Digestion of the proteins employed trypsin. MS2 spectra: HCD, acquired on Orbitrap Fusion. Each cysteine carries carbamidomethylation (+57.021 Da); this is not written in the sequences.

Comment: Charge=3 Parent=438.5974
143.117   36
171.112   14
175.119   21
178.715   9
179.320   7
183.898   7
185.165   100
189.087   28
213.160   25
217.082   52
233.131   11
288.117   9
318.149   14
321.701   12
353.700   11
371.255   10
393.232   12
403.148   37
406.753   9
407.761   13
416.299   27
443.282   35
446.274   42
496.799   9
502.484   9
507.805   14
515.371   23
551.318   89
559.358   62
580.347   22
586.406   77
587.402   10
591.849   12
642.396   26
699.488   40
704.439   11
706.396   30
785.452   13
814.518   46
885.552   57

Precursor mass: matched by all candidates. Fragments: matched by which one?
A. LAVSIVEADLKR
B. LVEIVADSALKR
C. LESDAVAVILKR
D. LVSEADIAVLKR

Chosen: D (LVSEADIAVLKR). Matched ions (b and y): 2 for A, 4 for B, 3 for C and 12 for D.

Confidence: 0.99
Fragment assignments: AV-CO internal at 143.12; AV internal at 171.11; y1 at 175.12; a2 at 185.17; SE-CO internal at 189.09; b2 at 213.16; SE internal at 217.08; SEA internal at 288.12; SEAD internal at 403.15; y7++ at 407.76; y3 at 416.30; y8++ at 443.28; y9++ at 507.81; y4 at 515.37; y10++ at 551.32; y5 at 586.41; y11-H2O++ at 591.85; y6 at 699.49; y7 at 814.52; y8 at 885.55